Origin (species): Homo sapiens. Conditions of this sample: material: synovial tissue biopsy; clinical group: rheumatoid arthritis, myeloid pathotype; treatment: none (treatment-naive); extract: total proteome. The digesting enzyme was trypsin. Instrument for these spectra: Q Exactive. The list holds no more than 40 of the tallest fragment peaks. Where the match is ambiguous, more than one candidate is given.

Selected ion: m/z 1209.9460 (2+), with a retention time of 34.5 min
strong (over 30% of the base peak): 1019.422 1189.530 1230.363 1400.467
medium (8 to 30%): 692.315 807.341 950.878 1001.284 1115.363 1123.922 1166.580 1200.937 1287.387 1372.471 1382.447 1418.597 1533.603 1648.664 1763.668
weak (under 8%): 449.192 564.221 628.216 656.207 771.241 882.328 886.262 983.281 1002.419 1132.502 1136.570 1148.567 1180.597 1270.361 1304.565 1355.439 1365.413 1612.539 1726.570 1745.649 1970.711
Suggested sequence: GDAC(+57.02)DHDDDNDGIPDDKDNC(+57.02)R
Assignment confidence: firm
Cleavages seen: 14 of 20
From protein: Thrombospondin-1 (THBS1, P07996)
Location: 891-911
Observed mass: 2417.877 Da
Stretches of unproven order: G1-D2, A3-D5, P14-D15, N19-R21
Identified fragments: 449.192 is y3, 564.221 is y4, 692.315 is y5, 807.341 is y6, 1019.422 is y8, 1132.502 is y9, 1189.530 is y10, 1304.565 is y11, 1418.597 is y12, 1533.603 is y13, 1648.664 is y14, 1763.668 is y15, 882.328 is y15 2+, 950.878 is y16 2+, 1123.922 is y19 2+, 656.207 is b6, 771.241 is b7, 886.262 is b8, 1001.284 is b9, 1230.363 is b11, 1287.387 is b12, 1400.467 is b13, 1612.539 is b15, 1970.711 is b18, 1745.649 is y15-H2O, 983.281 is b9-H2O, 1270.361 is b12-NH3, 1382.447 is b13-H2O, 628.216 is a6, 1372.471 is a13, 1200.937 is prec-H2O 2+